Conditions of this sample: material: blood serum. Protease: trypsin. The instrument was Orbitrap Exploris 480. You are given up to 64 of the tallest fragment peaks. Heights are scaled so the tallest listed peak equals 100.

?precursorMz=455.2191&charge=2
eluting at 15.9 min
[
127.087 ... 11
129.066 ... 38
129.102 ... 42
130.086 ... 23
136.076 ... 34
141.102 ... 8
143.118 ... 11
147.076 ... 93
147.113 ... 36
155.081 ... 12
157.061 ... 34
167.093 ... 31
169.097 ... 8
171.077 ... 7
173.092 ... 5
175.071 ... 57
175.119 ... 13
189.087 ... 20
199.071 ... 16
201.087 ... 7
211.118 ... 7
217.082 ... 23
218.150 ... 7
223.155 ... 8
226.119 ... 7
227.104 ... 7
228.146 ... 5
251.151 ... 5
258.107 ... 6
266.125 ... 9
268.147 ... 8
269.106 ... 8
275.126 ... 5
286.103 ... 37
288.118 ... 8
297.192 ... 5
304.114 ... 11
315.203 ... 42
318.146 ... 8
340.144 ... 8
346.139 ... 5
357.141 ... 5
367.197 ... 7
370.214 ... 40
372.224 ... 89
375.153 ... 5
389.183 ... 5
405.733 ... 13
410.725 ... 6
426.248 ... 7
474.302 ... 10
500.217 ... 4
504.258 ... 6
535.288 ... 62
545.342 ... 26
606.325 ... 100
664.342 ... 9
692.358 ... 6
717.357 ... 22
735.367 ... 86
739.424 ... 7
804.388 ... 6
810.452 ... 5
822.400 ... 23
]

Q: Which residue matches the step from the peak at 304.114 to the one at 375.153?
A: For a gap of 71.039, the match is alanine (A), with residue mass 71.037.

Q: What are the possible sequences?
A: SSEAYGPAK (secure, 99%)

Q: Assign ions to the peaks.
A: [(147.113, "y1+"), (218.150, "y2+"), (315.203, "y3+"), (372.224, "y4+"), (535.288, "y5+"), (268.147, "y5++"), (606.325, "y6+"), (735.367, "y7+"), (822.400, "y8+"), (175.071, "b2+"), (304.114, "b3+"), (375.153, "b4+"), (129.102, "y1-H2O+"), (130.086, "y1-NH3+"), (297.192, "y3-H2O+"), (717.357, "y7-H2O+"), (804.388, "y8-H2O+"), (157.061, "b2-H2O+"), (286.103, "b3-H2O+"), (357.141, "b4-H2O+"), (147.076, "a2+"), (127.087, "internal GP-CO"), (141.102, "internal PA-CO"), (155.081, "internal GP"), (169.097, "internal PA"), (173.092, "internal EA-CO"), (189.087, "internal SE-CO"), (199.071, "internal SE-H2O"), (201.087, "internal EA"), (217.082, "internal SE"), (226.119, "internal GPA"), (288.118, "internal SEA"), (318.146, "internal YGP"), (389.183, "internal AYGP"), (136.076, "Y immonium")]